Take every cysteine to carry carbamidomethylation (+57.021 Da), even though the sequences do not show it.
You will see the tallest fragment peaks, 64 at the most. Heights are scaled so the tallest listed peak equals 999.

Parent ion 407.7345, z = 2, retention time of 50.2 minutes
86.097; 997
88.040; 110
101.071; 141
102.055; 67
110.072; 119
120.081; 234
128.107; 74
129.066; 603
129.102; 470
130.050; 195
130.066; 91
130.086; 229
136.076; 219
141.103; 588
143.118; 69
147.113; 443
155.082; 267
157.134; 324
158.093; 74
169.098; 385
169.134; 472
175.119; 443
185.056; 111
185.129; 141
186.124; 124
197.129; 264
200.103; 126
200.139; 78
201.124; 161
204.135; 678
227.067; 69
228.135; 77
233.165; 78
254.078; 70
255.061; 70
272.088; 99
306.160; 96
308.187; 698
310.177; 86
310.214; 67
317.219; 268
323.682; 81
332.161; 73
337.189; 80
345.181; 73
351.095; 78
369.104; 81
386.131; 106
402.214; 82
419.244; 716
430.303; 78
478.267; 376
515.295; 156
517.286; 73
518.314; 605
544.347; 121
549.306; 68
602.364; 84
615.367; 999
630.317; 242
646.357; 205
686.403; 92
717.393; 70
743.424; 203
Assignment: AGAPVLMR [high, 99%]
Modifications: none; Formula: C35H63N11O9S; Calculated mass: 813.4531 Da; Error: +1.7 ppm; Explained intensity: 40%; Backbone bonds with an ion: 7 of 7; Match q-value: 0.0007; Source protein: Coatomer subunit gamma (copg1, Q9NKX3); Protein positions: 822-829; Taxon: Bombyx mori; Measured neutral mass: 813.454 Da
Fragment assignments:
| m/z | ion |
|---|---|
| 615.367 | y5 |
| 86.097 | immonium L/I |
| 419.244 | y3 |
| 308.187 | y5++ |
| 518.314 | y4 |
| 129.066 | b2 |
| 175.119 | y1 |
| 743.424 | y7 |
| 101.071 | a2 |
| 200.103 | b3 |
| 306.160 | y2 |
| 686.403 | y6 |
| 402.214 | y3-NH3 |
| 158.093 | y1-NH3 |
| 310.214 | internal PVL |

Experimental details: The analysed material came from Bombyx mori. Conditions of this sample: material: whole animal; time: pupa, day 3 post-pupation; stage: pupa. Digestion: trypsin. The peptide ions were fragmented by HCD; the mass spectrometer was Orbitrap Exploris 480.